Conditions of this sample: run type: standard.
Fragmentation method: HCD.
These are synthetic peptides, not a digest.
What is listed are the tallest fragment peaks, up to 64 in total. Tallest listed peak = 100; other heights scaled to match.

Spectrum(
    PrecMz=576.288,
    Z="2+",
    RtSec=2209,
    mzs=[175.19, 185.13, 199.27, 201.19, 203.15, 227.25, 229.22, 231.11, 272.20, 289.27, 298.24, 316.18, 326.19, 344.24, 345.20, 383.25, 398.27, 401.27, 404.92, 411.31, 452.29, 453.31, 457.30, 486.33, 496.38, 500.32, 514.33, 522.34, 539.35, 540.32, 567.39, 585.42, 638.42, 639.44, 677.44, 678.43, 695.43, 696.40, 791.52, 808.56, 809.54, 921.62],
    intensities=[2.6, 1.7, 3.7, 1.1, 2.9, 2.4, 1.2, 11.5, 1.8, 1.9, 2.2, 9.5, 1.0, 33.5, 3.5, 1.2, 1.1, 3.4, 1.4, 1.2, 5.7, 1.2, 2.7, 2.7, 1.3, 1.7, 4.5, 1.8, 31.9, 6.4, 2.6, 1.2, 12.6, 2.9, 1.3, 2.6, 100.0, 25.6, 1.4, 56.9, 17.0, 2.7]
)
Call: DDILGVSYNR
Estimated confidence: possible, 60%
Could also be: something else (possible, 40%)
Precursor neutral mass: 1150.561 Da
Assigned peaks: none made